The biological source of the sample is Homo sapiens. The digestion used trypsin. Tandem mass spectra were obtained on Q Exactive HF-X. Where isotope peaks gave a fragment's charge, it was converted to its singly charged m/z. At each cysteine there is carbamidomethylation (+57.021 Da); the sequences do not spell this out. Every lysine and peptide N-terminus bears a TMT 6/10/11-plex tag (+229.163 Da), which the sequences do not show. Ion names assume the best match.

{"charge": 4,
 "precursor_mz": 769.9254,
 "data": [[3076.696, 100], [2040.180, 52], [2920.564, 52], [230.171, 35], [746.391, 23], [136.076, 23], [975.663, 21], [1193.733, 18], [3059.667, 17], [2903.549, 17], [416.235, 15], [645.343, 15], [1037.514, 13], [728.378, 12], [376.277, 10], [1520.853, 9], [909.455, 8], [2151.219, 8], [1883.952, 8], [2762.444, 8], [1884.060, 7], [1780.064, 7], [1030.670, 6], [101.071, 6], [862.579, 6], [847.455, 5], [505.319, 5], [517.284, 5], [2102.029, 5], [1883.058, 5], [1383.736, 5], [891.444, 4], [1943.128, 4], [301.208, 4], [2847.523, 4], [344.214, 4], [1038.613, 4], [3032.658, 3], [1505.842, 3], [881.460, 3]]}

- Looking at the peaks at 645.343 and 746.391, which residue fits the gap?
  Gap of 101.048 observed, consistent with residue mass 101.048 for threonine (T).

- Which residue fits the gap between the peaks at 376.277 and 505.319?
  Observed 129.042, residue mass 129.043, matched to glutamate (E).

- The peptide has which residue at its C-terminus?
  K, lysine.

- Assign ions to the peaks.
  376.277 = y1, 505.319 = y2, 862.579 = y3, 975.663 = y4, 1193.733 = y5, 1780.064 = y8, 1943.128 = y9, 2040.180 = y10, 301.208 = b1, 416.235 = b2, 517.284 = b3, 645.343 = b4, 746.391 = b5, 909.455 = b6, 1037.514 = b7, 1883.952 = b12, 2102.029 = b13, 2151.219 = y11-NH3, 728.378 = b5-H2O, 891.444 = b6-H2O, 881.460 = a6, 3076.696 = p, 847.455 = int. PYNKD, 101.071 = Q immonium, 136.076 = Y immonium, 230.171 = tag ion

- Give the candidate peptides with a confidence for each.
  ADTQTYQPYNKDW(diox)IKEK (0.90)

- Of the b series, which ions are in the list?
  b1, b2, b3, b4, b5, b6, b7, b12 and b13.

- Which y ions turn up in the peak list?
  y1, y2, y3, y4, y5, y8, y9 and y10.

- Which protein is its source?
  Enhancer of rudimentary homolog (ERH, P84090), residues 74 to 90.

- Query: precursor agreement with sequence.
  m/z (calc) = 769.9245; error = +1.2 ppm.